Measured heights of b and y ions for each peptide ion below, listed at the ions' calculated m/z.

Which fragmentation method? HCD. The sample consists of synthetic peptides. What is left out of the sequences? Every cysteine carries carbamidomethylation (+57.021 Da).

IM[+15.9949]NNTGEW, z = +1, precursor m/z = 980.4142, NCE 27
{261.127, 94} [b2+]; {375.170, 65} [b3+]; {489.213, 82} [b4+]; {492.209, 32} [y4+]; {590.260, 100} [b5+];
{606.252, 24} [y5+]; {647.282, 28} [b6+]; {720.295, 58} [y6+]; {776.324, 81} [b7+]; {867.330, 28} [y7+]

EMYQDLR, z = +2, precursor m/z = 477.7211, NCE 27
{175.119, 14} [y1+]; {261.090, 15} [b2+]; {288.203, 64} [y2+]; {347.680, 29} [y5++]; {403.230, 67} [y3+];
{413.200, 1} [y6++]; {531.289, 71} [y4+]; {694.352, 100} [y5+]; {825.392, 5} [y6+]

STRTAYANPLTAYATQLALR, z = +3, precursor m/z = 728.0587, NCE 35
{175.119, 29} [y1+]; {189.087, 2} [b2+]; {288.203, 12} [y2+]; {359.240, 11} [y3+]; {376.190, 4} [b7++];
{433.212, 16} [b8++]; {446.236, 3} [b4+]; {468.269, 3} [y8++]; {472.324, 10} [y4+]; {481.738, 16} [b9++];
{517.273, 4} [b5+]; {538.280, 3} [b10++]; {588.804, 6} [b11++]; {600.383, 8} [y5+]; {624.323, 3} [b12++];
{680.336, 9} [b6+]; {701.430, 29} [y6+]; {751.373, 16} [b7+]; {772.468, 38} [y7+]; {865.416, 100} [b8+];
{912.468, 3} [b17++]; {935.531, 38} [y8+]; {1006.568, 26} [y9+]; {1075.553, 6} [b10+]; {1107.616, 45} [y10+];
{1247.638, 5} [b12+]

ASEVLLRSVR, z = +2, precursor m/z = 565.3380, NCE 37
{159.076, 23} [b2+]; {175.119, 100} [y1+]; {274.187, 6} [y2+]; {288.119, 42} [b3+]; {315.706, 3} [y5++];
{361.219, 22} [y3+]; {372.248, 7} [y6++]; {385.232, 1} [b7++]; {387.187, 21} [b4+]; {421.782, 57} [y7++];
{486.303, 11} [y8++]; {517.320, 4} [y4+]; {529.819, 20} [y9++]; {630.405, 6} [y5+]; {743.489, 7} [y6+];
{769.457, 8} [b7+]; {842.557, 3} [y7+]; {856.489, 12} [b8+]; {955.557, 15} [b9+]; {971.600, 1} [y8+];
{1058.632, 1} [y9+]

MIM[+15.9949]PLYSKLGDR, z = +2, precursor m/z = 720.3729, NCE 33
{175.119, 21} [y1+]; {245.132, 30} [b2+]; {347.167, 5} [y3+]; {392.167, 25} [b3+]; {419.725, 1} [y7++];
{460.251, 6} [y4+]; {476.267, 2} [y8++]; {524.793, 21} [y9++]; {575.804, 2} [b10++]; {588.346, 5} [y5+];
{598.311, 34} [y10++]; {602.304, 2} [b5+]; {654.853, 2} [y11++]; {675.378, 14} [y6+]; {838.442, 22} [y7+];
{951.526, 8} [y8+]; {1048.579, 100} [y9+]; {1195.614, 18} [y10+]

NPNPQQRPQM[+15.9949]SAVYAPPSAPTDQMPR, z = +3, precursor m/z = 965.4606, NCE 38
{175.119, 7} [y1+]; {212.103, 55} [b2+]; {272.172, 13} [y2+]; {326.146, 10} [b3+]; {403.212, 4} [y3+];
{422.703, 11} [y7++]; {423.199, 6} [b4+]; {531.271, 76} [y4+]; {550.264, 22} [y10++]; {551.257, 5} [b5+];
{598.790, 41} [y11++]; {604.285, 8} [b10++]; {683.320, 14} [b12++]; {747.345, 6} [y6+]; {835.417, 4} [b7+];
{844.398, 54} [y7+]; {844.409, 54} [y16++]; {915.435, 17} [y8+]; {1002.467, 28} [y9+]; {1099.520, 72} [y10+];
{1196.573, 100} [y11+]; {1267.610, 15} [y12+]; {1365.633, 6} [b12+]; {1430.673, 18} [y13+]; {1529.742, 6} [y14+]

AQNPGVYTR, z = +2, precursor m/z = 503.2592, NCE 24
{175.119, 1} [y1+]; {200.103, 73} [b2+]; {276.167, 2} [y2+]; {314.146, 29} [b3+]; {346.690, 11} [y6++];
{403.711, 23} [y7++]; {411.199, 1} [b4+]; {439.230, 11} [y3+]; {467.741, 4} [y8++]; {538.298, 2} [y4+];
{567.289, 2} [b6+]; {595.320, 9} [y5+]; {692.373, 100} [y6+]; {730.352, 1} [b7+]; {806.416, 92} [y7+];
{831.400, 1} [b8+]; {934.474, 1} [y8+]

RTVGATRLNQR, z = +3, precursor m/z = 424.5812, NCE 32
{175.119, 31} [y1+]; {258.156, 6} [b2+]; {303.178, 8} [y2+]; {343.706, 3} [y5++]; {357.224, 8} [b3+];
{371.720, 21} [b7++]; {394.230, 2} [y6++]; {414.246, 34} [b4+]; {417.220, 35} [y3+]; {428.262, 4} [b8++];
{429.749, 3} [y7++]; {458.260, 18} [y8++]; {485.283, 65} [b5+]; {507.794, 36} [y9++]; {530.305, 44} [y4+];
{549.312, 32} [b10++]; {558.318, 100} [y10++]; {586.331, 13} [b6+]

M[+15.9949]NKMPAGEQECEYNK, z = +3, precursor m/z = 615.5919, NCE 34
{147.113, 100} [y1+]; {261.156, 61} [y2+]; {390.181, 26} [b3+]; {424.219, 44} [y3+]; {521.221, 37} [b4+];
{553.262, 40} [y4+]; {662.777, 13} [y11++]; {689.311, 12} [b6+]; {713.292, 76} [y5+]; {842.335, 62} [y6+];
{1156.458, 45} [y9+]; {1324.547, 24} [y11+]

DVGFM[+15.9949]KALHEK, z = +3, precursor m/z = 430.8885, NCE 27
{147.113, 4} [y1+]; {207.111, 1} [y3++]; {215.103, 11} [b2+]; {272.124, 1} [b3+]; {276.155, 3} [y2+];
{363.219, 1} [y6++]; {413.214, 5} [y3+]; {436.737, 6} [y7++]; {510.271, 7} [y8++]; {526.298, 2} [y4+];
{538.781, 100} [y9++]; {572.776, 1} [b10++]; {588.316, 3} [y10++]; {597.336, 4} [y5+]; {725.430, 3} [y6+];
{872.466, 1} [y7+]

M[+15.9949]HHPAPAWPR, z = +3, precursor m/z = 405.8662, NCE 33
{175.119, 16} [y1+]; {211.584, 3} [b3++]; {260.110, 8} [b4++]; {272.172, 27} [y2+]; {285.102, 17} [b2+];
{295.629, 9} [b5++]; {313.674, 37} [y5++]; {422.160, 83} [b3+]; {458.251, 29} [y3+]; {519.213, 3} [b4+];
{529.288, 51} [y4+]; {590.250, 9} [b5+]; {626.341, 100} [y5+]; {697.378, 6} [y6+]; {794.431, 7} [y7+]

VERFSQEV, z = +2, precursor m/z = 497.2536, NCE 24
{118.086, 34} [y1+]; {229.118, 62} [b2+]; {247.129, 16} [y2+]; {310.164, 1} [b5++]; {374.193, 19} [b6++];
{375.187, 4} [y3+]; {385.219, 12} [b3+]; {438.714, 82} [b7++]; {447.719, 1} [y7++]; {462.219, 2} [y4+];
{532.288, 10} [b4+]; {609.288, 3} [y5+]; {619.320, 21} [b5+]; {747.378, 100} [b6+]; {765.389, 17} [y6+];
{876.421, 93} [b7+]; {894.432, 12} [y7+]

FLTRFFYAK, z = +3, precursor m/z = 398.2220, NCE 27
{147.113, 25} [y1+]; {218.150, 16} [y2+]; {259.658, 1} [b4++]; {261.160, 4} [b2+]; {333.192, 1} [b5++];
{381.213, 7} [y3+]; {416.229, 2} [y6++]; {466.753, 100} [y7++]; {518.309, 2} [b4+]; {523.295, 71} [y8++];
{528.282, 3} [y4+]; {665.377, 6} [b5+]; {675.350, 3} [y5+]; {812.445, 2} [b6+]; {831.451, 1} [y6+];
{932.499, 1} [y7+]; {975.509, 1} [b7+]